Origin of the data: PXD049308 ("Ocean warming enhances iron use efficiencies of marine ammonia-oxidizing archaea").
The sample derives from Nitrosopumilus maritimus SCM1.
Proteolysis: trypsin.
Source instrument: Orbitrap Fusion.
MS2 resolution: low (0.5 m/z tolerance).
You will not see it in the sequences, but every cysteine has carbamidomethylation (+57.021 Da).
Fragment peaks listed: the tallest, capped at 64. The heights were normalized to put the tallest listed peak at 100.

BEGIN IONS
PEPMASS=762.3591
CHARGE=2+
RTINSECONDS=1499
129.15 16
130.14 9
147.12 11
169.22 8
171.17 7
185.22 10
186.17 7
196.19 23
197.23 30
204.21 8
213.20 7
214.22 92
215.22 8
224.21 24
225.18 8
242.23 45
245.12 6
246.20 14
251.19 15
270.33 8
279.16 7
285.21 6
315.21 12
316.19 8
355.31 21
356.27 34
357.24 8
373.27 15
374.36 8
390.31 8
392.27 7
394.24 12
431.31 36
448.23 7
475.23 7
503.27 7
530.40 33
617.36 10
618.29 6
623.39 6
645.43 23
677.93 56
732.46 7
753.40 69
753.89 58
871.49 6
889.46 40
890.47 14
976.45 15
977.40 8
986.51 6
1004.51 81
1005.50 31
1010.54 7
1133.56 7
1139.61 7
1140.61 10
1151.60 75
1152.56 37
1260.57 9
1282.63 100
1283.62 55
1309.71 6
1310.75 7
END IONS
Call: QIMFDEDDVGQVK
Reliability: almost certain, 99%
Calculated monoisotopic mass: 1522.6974 Da
Error: +4.1 ppm
From protein: UBA/THIF-type NAD/FAD binding protein (Nmar_1548, A9A4Z0)
Location: 166-178
Protein's organism: Nitrosopumilus maritimus
Observed mass: 1522.704 Da
Peak annotations: 147.12 [y1+ +K]; 246.20 [y2+ +V]; 431.31 [y4+ +GQ]; 530.40 [y5+ +V]; 645.43 [y6+ +D]; 889.46 [y8+ +ED]; 1004.51 [y9+ +D]; 1151.60 [y10+ +F]; 1282.63 [y11+ +M]; 242.23 [b2+ +QI]; 373.27 [b3+ +M]; 129.15 [y1-H2O+]; 871.49 [y8-H2O+]; 986.51 [y9-H2O+]; 224.21 [b2-H2O+]; 355.31 [b3-H2O+]; 503.27 [b4-NH3+]; 617.36 [b5-H2O+]; 976.45 [b8-H2O+]; 1260.57 [b11-H2O+]; 214.22 [a2+]; 356.27 [y3-H2O+ or b3-NH3+]; 753.40 [precursor-H2O++]; 890.47 [y8+ M+1]; 1005.50 [y9+ M+1]; 1152.56 [y10+ M+1]; 1283.62 [y11+ M+1]